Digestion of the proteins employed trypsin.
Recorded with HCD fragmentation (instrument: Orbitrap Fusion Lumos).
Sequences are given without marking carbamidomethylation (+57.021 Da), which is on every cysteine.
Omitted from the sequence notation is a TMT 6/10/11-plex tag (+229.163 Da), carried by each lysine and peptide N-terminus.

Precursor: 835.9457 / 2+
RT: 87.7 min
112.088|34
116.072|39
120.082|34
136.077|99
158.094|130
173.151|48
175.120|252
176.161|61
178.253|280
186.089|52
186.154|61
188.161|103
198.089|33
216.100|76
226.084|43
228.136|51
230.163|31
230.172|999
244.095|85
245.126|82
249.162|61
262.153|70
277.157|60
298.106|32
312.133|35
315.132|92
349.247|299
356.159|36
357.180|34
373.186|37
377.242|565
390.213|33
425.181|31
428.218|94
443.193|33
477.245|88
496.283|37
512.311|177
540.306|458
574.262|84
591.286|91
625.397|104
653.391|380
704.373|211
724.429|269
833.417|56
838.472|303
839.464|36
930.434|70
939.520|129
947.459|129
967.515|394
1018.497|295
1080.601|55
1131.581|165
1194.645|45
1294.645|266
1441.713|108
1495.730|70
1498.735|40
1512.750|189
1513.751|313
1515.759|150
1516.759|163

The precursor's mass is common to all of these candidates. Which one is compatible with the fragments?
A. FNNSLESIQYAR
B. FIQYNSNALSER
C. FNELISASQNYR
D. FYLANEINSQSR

Answer D: FYLANEINSQSR.

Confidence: 99%
Peak annotations:
- immonium R-17, 112.088
- immonium F, 120.082
- immonium Y, 136.077
- y_1-17, 158.094
- y_1, 175.120
- internal AN, 186.089
- internal SQ-18, 198.089
- internal SQ, 216.100
- internal NE-18, 226.084
- internal IN, 228.136
- whole tag, 230.172
- internal NE, 244.095
- y_2-17, 245.126
- internal YL-28, 249.162
- y_2, 262.153
- internal YL, 277.157
- internal ANE, 315.132
- a_1, 349.247
- internal NEI, 357.180
- y_3-17, 373.186
- b_1, 377.242
- y_3, 390.213
- internal LANE, 428.218
- y_4, 477.245
- a_2, 512.311
- b_2, 540.306
- y_5-17, 574.262
- y_5, 591.286
- a_3, 625.397
- b_3, 653.391
- y_6, 704.373
- b_4, 724.429
- y_7, 833.417
- b_5, 838.472
- y_8-17, 930.434
- a_6, 939.520
- y_8, 947.459
- b_6, 967.515
- y_9, 1018.497
- b_7, 1080.601
- y_10, 1131.581
- b_8, 1194.645
- y_11, 1294.645